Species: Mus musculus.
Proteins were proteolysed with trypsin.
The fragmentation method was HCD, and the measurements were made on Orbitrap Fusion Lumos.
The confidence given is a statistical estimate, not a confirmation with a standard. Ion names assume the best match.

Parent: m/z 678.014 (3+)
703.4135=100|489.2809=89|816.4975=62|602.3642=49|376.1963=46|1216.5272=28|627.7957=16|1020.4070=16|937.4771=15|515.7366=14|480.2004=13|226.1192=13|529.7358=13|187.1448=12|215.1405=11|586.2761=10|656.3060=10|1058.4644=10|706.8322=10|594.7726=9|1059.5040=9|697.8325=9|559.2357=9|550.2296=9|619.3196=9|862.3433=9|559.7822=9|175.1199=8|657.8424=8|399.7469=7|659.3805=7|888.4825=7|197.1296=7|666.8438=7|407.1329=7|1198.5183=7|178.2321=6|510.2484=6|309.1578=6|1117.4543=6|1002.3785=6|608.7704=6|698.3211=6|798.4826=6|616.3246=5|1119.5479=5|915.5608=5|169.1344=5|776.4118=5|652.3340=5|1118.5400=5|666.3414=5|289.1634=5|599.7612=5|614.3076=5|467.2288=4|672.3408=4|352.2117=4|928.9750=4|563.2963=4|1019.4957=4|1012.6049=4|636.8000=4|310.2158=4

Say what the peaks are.
169.1344 (int PV-28), 175.1199 (y1), 187.1448 (int LT-28), 197.1296 (int PV), 215.1405 (int LT), 226.1192 (int PQ), 289.1634 (y2), 310.2158 (int PVL), 352.2117 (y6(2+)), 376.1963 (y3), 399.7469 (y7-18(2+)), 407.1329 (int PQT(ph)), 467.2288 (b5-98), 489.2809 (y4), 510.2484 (b10-98(2+)), 550.2296 (b10-18(2+)), 559.2357 (b10(2+)), 559.7822 (b11-98(2+)), 599.7612 (b11-18(2+)), 602.3642 (y5), 608.7704 (b11(2+)), 616.3246 (b12-98(2+)), 652.3340 (int PKDDPV), 656.3060 (b12-18(2+)), 666.8438 (b13-98(2+)), 672.3408 (p-17(3+)), 703.4135 (y6), 706.8322 (b13-18(2+)), 798.4826 (y7-18), 816.4975 (y7), 888.4825 (y16-98(2+)), 915.5608 (y8), 928.9750 (y16-17(2+)), 937.4771 (y16(2+)), 1019.4957 (b10-98), 1020.4070 (b9), 1117.4543 (b10), 1118.5400 (b11-98), 1119.5479 (b11-98 isotope), 1198.5183 (b11-18), 1216.5272 (b11)

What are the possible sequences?
#1 GTPQT(ph)PKDDPVLTLLSNR (confidence 95%)

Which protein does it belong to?
Metal transporter CNNM1 (Cnnm1, Q0GA42), residues 820 to 837.

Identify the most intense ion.
Peak at m/z 703.4135, assigned y6: the last 6 residues (TLLSNR), charge 1+.

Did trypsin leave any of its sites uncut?
missed=1; after K7.

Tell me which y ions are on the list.
y1, y2, y3, y4, y5, y6, y7, y8 and y16.